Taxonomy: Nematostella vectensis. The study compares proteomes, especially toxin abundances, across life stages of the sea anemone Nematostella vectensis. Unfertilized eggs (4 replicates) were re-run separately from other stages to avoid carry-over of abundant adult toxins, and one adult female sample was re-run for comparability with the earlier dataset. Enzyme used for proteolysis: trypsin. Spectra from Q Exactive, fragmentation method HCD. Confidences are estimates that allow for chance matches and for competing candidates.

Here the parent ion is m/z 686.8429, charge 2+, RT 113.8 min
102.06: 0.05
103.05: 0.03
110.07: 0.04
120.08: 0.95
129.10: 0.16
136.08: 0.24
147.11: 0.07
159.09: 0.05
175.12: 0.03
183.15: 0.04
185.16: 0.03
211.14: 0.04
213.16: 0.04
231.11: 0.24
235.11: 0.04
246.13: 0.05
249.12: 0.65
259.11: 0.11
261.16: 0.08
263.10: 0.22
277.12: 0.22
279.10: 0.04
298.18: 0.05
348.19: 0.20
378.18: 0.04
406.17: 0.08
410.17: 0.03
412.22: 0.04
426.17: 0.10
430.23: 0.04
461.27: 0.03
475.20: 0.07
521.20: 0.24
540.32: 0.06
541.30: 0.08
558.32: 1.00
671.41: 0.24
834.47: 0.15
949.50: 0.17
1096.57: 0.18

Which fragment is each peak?
y1 +K 147.11, y2 +N 261.16, y3 +S 348.19, y4 +L 461.27, y5 +P 558.32, y6 +L 671.41, y7 +Y 834.47, y8 +D 949.50, y9 +F 1096.57, b2 +EF 277.12, y1-H2O 129.10, y5-H2O 540.32, y5-NH3 541.30, b2-H2O 259.11, b3-H2O 406.17, b4-H2O 521.20, a1 102.06, a2 249.12, internal-LP-CO 183.15, internal-LP 211.14, internal-FD-CO 235.11, internal-FD 263.10, internal-DY 279.10, internal-PLS 298.18, internal-FFD 410.17, internal-PLSN 412.22, internal-FDY 426.17, imm F 120.08, imm Y 136.08

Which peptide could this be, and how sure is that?
EFFDYLPLSNK, high, 99%